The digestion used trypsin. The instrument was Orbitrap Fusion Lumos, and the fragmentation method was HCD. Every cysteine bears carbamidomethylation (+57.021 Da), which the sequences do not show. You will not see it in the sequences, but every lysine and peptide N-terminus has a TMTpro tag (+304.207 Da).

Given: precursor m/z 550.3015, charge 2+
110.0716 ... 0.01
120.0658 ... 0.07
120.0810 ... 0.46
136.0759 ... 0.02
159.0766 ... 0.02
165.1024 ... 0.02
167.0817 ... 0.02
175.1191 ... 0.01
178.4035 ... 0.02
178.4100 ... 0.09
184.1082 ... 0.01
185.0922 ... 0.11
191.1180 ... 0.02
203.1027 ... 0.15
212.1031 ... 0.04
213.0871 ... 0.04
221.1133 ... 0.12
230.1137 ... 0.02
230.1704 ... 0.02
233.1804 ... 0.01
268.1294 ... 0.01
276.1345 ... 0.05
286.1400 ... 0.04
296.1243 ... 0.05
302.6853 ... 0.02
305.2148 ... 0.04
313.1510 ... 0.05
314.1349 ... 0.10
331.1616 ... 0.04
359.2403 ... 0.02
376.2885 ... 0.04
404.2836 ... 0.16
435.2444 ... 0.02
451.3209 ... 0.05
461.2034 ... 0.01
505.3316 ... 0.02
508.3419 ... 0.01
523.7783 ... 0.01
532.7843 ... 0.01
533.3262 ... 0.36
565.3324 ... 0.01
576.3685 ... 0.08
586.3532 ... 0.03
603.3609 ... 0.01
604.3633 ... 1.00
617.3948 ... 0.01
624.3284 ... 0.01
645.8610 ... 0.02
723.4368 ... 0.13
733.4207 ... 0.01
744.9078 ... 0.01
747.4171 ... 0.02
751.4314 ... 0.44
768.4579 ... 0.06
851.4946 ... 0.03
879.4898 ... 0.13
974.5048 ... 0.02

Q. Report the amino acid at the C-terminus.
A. Threonine (T)

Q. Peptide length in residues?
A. It has 7 residues.

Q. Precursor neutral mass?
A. 1098.588 Da [(m/z − 1.00728) × 2].

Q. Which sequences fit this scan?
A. VEAFQTT
Assignment confidence: 99%
Other candidates: none found

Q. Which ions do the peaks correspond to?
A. 120.07 is y1, 221.11 is y2, 404.28 is b1, 533.33 is b2, 604.36 is b3, 751.43 is b4, 879.49 is b5, 203.10 is y2-18, 331.16 is y3-18, 586.35 is b3-18, 733.42 is b4-18, 376.29 is a1, 505.33 is a2, 576.37 is a3, 723.44 is a4, 851.49 is a5, 212.10 is int(QT-18), 230.11 is int(QT), 276.13 is int(FQ), 120.08 is Imm-F, 305.21 is cleaved tag

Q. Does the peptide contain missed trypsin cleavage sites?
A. It has none.

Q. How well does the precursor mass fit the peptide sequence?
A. Theory gives m/z 550.3014; the error is then +0.2 ppm.

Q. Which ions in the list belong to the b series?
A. b1, b2, b3, b4 and b5.